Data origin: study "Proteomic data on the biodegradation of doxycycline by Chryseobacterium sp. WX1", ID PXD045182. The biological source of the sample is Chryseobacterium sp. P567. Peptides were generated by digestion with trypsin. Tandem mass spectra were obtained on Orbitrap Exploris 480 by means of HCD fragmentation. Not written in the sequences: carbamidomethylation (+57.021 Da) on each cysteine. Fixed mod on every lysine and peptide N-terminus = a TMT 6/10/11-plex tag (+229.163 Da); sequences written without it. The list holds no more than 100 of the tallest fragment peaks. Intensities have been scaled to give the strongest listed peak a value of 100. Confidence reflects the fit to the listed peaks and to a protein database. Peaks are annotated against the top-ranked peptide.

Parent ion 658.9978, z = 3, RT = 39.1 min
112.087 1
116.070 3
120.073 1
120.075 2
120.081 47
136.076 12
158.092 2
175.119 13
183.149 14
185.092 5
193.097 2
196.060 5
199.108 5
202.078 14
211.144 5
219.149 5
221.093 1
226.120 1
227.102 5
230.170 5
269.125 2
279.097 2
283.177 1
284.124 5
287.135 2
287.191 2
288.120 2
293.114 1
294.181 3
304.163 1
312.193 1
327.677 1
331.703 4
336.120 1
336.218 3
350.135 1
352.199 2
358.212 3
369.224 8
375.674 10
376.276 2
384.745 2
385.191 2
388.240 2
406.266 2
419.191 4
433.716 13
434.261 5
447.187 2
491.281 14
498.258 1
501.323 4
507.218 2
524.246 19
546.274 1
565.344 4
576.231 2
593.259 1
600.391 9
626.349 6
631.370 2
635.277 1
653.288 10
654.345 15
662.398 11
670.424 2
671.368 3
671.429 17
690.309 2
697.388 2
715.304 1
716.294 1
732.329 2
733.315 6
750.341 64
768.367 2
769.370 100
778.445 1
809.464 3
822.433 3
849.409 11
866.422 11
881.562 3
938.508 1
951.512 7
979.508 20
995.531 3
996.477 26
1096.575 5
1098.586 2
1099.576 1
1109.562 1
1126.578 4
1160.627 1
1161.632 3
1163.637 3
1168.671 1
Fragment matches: 112.087 = imm. R-NH3, 120.081 = imm. F, 136.076 = imm. Y, 158.092 = y1-NH3, 175.119 = y1, 183.149 = int. PI-CO, 193.097 = int. GY-CO, 199.108 = int. PE-CO, 211.144 = int. PI, 221.093 = int. GY, 227.102 = int. PE, 230.170 = intact tag, 279.097 = int. YD, 284.124 = int. PEG, 287.135 = y2-NH3, 287.191 = b1, 293.114 = int. YE, 304.163 = y2, 336.120 = int. GYD, 350.135 = int. EGY, 358.212 = int. PIF, 375.674 = y6²⁺, 406.266 = a2, 434.261 = b2, 447.187 = int. PEGY, 491.281 = b3, 507.218 = y4-NH3, 524.246 = y4, 546.274 = y9-H2O²⁺, 576.231 = int. PEGYE, 626.349 = a4, 635.277 = y5-H2O, 653.288 = y5, 654.345 = b4, 732.329 = y6-H2O, 733.315 = y6-NH3, 750.341 = y6, 769.370 = b5, 849.409 = y7, 866.422 = b6, 951.512 = a7, 979.508 = b7, 996.477 = y8, 1098.586 = a8, 1109.562 = y9, 1126.578 = b8
Candidate: GFGYDPIFVPEGYER [almost certain]
Modifications: only the fixed ones
Elemental formula: C91[13C]4H132N19[15N]O26
Monoisotopic mass: 1973.9726 Da
Matched intensity: 73%
Bond coverage: 13 of 14
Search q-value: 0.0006
Source protein: dITP/XTP pyrophosphatase (rdgB, A0A411DTY2)
Location: 148-162
Neutral mass: 1973.972 Da
Order not fixed by the main ion series: G12-Y13